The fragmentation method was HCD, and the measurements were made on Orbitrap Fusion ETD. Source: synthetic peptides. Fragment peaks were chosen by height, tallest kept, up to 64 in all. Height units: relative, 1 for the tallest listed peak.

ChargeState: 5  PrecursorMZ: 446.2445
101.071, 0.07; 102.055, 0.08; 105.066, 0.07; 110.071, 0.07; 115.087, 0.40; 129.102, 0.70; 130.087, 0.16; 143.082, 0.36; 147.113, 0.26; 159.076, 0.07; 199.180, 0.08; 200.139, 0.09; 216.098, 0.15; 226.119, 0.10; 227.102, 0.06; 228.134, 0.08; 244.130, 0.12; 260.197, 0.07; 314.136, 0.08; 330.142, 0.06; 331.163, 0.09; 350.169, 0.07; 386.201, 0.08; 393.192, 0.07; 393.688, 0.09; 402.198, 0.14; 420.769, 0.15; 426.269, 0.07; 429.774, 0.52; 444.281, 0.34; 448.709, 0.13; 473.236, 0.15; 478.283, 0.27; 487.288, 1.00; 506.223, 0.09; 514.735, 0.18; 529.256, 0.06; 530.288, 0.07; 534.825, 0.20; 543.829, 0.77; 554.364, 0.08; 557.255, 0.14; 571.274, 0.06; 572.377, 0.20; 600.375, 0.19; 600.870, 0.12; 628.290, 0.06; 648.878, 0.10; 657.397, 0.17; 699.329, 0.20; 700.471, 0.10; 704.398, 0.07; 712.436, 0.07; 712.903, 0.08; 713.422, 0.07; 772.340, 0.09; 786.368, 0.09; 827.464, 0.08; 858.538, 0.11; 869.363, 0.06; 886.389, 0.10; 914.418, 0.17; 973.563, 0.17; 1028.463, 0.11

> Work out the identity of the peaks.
[(147.113, "y1"), (260.197, "y2"), (444.281, "y4"), (572.377, "y5"), (700.471, "y6"), (858.538, "y8"), (429.774, "y8^2+"), (973.563, "y9"), (487.288, "y9^2+"), (543.829, "y10^2+"), (600.375, "y11^2+"), (657.397, "y12^2+"), (143.082, "b2"), (386.201, "b4"), (473.236, "b5"), (699.329, "b7"), (350.169, "b7^2+"), (786.368, "b8"), (393.688, "b8^2+"), (914.418, "b9"), (1028.463, "b10"), (514.735, "b10^2+"), (571.274, "b11^2+"), (129.102, "y1-H2O"), (130.087, "y1-NH3"), (426.269, "y4-H2O"), (554.364, "y5-H2O"), (420.769, "y8-H2O^2+"), (478.283, "y9-H2O^2+"), (534.825, "y10-H2O^2+"), (648.878, "y12-NH3^2+"), (712.903, "y13-NH3^2+"), (448.709, "b9-H2O^2+"), (506.223, "b10-NH3^2+"), (115.087, "a2"), (159.076, "int. GT"), (200.139, "int. NL-CO"), (216.098, "int. SQ"), (227.102, "int. PE"), (228.134, "int. NL"), (244.130, "int. DK"), (314.136, "int. SPE"), (330.142, "int. SQN"), (331.163, "int. DKS"), (402.198, "int. ADKS"), (101.071, "immonium Q"), (102.055, "immonium E"), (600.870, "y11^2+ isotope")]

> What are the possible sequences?
AADKSPESQNLIDGTKKPSLK
Probability correct: 99%

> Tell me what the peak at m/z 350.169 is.
That's b7^2+ at m/z 350.169, in other words the first 7 residues (AADKSPE), charge 2+.